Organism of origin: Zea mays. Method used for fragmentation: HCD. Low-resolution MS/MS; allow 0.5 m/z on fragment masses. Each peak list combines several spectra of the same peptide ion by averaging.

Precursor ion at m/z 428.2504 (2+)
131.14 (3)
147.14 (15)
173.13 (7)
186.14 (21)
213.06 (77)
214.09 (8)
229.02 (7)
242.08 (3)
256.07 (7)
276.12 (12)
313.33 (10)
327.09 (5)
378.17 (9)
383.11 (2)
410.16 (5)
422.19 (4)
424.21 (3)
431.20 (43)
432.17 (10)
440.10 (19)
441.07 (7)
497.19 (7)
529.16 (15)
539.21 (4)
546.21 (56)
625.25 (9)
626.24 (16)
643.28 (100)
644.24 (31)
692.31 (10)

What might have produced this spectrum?
VLPDLNGK
Match confidence: almost certain
Close rivals: nothing close

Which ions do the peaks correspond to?
| m/z | ion |
|---|---|
| 147.14 | y1 |
| 186.14 | y2-H2O |
| 213.06 | b2 |
| 313.33 | y6-H2O 2+ |
| 431.20 | y4 |
| 432.17 | y4 isotope |
| 529.16 | y5-NH3 |
| 546.21 | y5 |
| 625.25 | y6-H2O |
| 626.24 | y6-NH3 |
| 643.28 | y6 |
| 644.24 | y6 isotope |
| 692.31 | b7-NH3 |

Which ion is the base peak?
The signal at m/z 643.28 corresponds to y6, namely the last 6 residues (PDLNGK), charge 1+.

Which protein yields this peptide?
Glyceraldehyde-3-phosphate dehydrogenase 1, cytosolic (GAPC1, P08735), residues 222 to 229.